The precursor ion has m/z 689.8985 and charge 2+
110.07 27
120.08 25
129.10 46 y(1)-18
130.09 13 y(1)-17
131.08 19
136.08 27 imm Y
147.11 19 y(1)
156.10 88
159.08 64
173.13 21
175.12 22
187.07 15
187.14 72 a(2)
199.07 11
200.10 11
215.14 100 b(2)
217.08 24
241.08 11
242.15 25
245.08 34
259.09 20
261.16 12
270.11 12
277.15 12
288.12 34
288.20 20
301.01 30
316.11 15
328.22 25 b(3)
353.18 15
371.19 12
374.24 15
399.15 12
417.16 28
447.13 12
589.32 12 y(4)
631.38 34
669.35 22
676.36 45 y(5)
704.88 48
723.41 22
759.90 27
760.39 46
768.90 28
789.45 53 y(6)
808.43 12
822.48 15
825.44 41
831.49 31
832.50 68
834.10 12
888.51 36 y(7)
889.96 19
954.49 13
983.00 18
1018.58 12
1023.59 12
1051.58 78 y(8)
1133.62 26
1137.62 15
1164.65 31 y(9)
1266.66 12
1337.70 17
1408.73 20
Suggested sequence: TLIYVLSK(lac)NQK
Chance of being right: 90%
Alternative assignments: none found
Precursor error: -3.1 ppm | Matched intensity: 31% | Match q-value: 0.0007 | Neutral mass: 1377.782 Da | Residues the ladder does not order: T1-L2, K8-Q10

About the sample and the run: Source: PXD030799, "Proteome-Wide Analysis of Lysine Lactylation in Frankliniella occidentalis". Sampled organism(s): Frankliniella sp. BIOUG14947-G11. Whole thrips ground in liquid nitrogen, urea lysis, TCA precipitation, trypsin digestion, anti-L-lactyllysine antibody immunoaffinity enrichment; nanoLC reversed-phase C18, 60 min gradient, Orbitrap data-dependent MS/MS (HCD). Proteolysis: trypsin. MS instrument: Q Exactive HF | fragmentation: HCD.